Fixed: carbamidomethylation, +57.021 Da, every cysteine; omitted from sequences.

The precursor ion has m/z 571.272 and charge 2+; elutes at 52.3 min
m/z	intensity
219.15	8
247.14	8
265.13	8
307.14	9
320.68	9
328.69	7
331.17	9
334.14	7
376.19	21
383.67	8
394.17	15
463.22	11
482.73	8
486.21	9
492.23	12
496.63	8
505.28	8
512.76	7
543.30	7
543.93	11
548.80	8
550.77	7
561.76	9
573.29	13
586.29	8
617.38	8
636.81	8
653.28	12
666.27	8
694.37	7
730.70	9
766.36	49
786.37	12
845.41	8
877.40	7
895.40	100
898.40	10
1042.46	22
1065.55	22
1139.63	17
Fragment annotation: 394.17 = y3 +SCK, 653.28 = y5 +CV, 766.36 = y6 +L, 895.40 = y7 +E, 1042.46 = y8 +F, 247.14 = b2 +VF, 376.19 = b3 +E, 877.40 = y7-H2O, 219.15 = a2
Top candidate: VFELCVSCK
Conf.: very strong
Chemical formula: C49H80N12O15S2
Calculated monoisotopic mass: 1140.5308 Da
Intensity explained: 45%
Cleavages seen: 5 of 8
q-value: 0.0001
Residues the ladder does not order: C5-V6, S7-K9

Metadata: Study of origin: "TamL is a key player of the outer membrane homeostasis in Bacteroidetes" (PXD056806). This one is from Flavobacterium johnsoniae. The sample: medium: CYE medium. Protease for the digest: trypsin. Source instrument: timsTOF Pro.